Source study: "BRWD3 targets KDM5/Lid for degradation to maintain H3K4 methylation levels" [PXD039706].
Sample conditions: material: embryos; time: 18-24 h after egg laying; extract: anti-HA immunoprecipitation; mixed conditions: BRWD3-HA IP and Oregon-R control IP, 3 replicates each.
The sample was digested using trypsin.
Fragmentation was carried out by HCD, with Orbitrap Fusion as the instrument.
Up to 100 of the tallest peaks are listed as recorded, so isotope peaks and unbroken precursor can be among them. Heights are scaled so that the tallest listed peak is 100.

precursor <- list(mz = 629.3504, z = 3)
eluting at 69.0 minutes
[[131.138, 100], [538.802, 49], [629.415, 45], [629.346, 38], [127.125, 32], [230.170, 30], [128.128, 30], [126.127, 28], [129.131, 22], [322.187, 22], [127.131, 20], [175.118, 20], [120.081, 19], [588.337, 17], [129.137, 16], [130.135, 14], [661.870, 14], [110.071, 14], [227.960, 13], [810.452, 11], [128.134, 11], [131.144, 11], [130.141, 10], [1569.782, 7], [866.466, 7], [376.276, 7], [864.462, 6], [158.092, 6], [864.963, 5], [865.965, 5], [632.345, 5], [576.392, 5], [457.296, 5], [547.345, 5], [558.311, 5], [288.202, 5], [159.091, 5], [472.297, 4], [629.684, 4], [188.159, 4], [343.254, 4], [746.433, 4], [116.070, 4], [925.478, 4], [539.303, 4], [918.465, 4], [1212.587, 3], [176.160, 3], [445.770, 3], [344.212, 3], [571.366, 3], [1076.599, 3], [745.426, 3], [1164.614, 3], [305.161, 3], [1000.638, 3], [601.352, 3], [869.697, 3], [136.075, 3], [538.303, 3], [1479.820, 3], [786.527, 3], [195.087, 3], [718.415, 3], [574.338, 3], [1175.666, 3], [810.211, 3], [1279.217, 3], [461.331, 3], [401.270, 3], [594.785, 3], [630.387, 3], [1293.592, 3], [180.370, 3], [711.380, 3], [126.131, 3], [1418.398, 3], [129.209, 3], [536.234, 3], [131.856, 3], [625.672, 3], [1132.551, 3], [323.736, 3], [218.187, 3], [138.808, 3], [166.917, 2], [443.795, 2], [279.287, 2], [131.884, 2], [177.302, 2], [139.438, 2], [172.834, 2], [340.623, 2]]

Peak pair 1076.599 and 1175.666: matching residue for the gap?
A difference of 99.067 is observed; it matches valine (V), residue mass 99.068.

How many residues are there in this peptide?
Residue count: 12.

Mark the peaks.
175.118 -> y1 | 322.187 -> y2 | 711.380 -> y5 | 810.452 -> y6 | 925.478 -> y7 | 1212.587 -> y10 | 445.770 -> b4^2 | 1076.599 -> b6 | 538.802 -> b6^2 | 1175.666 -> b7 | 588.337 -> b7^2 | 661.870 -> b8^2 | 718.415 -> b9^2 | 158.092 -> y1-NH3 | 305.161 -> y2-NH3 | 574.338 -> internal-K[TMT6plex]SE | 120.081 -> imm. F | 230.170 -> tag ion | 126.127 -> tag reporter | 126.131 -> tag reporter | 127.125 -> tag reporter | 127.131 -> tag reporter | 128.128 -> tag reporter | 128.134 -> tag reporter | 129.131 -> tag reporter | 129.137 -> tag reporter | 130.135 -> tag reporter | 130.141 -> tag reporter | 131.138 -> tag reporter | 131.144 -> tag reporter | 539.303 -> b6^2 M+1

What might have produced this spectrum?
[TMT6plex]-SK[TMT6plex]SEADVFIEFR (confidence 99%)